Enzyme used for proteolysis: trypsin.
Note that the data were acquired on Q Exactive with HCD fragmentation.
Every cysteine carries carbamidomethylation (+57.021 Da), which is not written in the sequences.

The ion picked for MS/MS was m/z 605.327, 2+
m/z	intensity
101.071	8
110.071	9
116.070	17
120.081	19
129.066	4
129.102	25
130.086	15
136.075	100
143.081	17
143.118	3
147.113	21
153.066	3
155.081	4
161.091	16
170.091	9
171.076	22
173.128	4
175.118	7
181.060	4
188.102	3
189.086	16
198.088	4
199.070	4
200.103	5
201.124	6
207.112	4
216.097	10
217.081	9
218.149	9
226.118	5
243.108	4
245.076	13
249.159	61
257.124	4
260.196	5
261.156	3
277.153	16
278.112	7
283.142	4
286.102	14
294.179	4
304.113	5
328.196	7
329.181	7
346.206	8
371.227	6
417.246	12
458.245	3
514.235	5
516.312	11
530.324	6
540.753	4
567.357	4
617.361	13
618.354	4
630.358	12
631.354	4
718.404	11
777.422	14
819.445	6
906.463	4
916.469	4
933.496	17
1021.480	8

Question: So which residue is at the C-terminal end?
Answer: It is lysine (K).

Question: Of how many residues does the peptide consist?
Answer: 11 residues long.

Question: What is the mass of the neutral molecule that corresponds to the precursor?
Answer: Neutral mass = 2 × (m/z − 1.00728) = 1208.639 Da.

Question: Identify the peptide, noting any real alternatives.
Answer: LYNTTSLAQAK [secure, 99%]

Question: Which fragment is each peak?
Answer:
immonium Q	101.071
y1-18	129.102
y1-17	130.086
immonium Y	136.075
y1	147.113
int. TS-28	161.091
int. TS-18	171.076
int. NT-28	188.102
int. TS	189.086
int. NT-18	198.088
int. AQ	200.103
y2-17	201.124
int. NT	216.097
y2	218.149
a2	249.159
b2	277.153
int. YN	278.112
y3-18	328.196
y3-17	329.181
y3	346.206
y4	417.246
y9-18^2+	458.245
y5	530.324
y6	617.361
y7	718.404
y8	819.445
y9-17	916.469
y9	933.496

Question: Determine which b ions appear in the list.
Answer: b2.

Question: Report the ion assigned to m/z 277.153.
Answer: m/z 277.153 = b2; the first 2 residues (LY), charge 1+.

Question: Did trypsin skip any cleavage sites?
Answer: No site was missed.